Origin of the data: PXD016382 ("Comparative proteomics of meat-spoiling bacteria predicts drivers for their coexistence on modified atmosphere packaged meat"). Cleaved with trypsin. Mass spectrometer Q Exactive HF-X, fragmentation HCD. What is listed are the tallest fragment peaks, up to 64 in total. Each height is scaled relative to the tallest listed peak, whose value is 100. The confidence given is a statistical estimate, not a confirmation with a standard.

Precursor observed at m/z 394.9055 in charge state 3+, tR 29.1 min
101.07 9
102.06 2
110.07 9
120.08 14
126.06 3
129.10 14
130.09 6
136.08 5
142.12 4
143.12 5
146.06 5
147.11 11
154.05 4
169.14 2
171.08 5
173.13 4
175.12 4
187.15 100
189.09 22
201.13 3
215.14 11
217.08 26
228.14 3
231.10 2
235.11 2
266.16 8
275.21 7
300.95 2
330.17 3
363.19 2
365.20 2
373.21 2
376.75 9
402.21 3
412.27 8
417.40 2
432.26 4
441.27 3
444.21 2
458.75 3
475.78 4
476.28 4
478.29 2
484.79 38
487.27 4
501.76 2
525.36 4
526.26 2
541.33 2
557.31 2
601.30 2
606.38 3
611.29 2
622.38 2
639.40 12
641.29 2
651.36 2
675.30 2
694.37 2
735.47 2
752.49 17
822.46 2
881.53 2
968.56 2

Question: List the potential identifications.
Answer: TISELNIHKK [0.99]

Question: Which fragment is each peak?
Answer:
  102.06 imm E
  110.07 imm H
  129.10 y1-H2O
  130.09 y1-NH3
  147.11 y1
  173.13 int. IS-CO
  187.15 a2
  189.09 int. SE-CO
  201.13 int. IS
  215.14 b2
  217.08 int. SE
  228.14 int. LN
  266.16 int. HK
  275.21 y2
  330.17 int. ISE
  365.20 int. NIH
  376.75 y6^2+
  412.27 y3
  432.26 y7-H2O^2+
  441.27 y7^2+
  444.21 int. SELN
  475.78 y8-H2O^2+
  476.28 y8-NH3^2+
  478.29 int. LNIH
  484.79 y8^2+
  525.36 y4
  541.33 y9^2+
  622.38 y5-NH3
  639.40 y5
  735.47 y6-NH3
  752.49 y6
  881.53 y7
  968.56 y8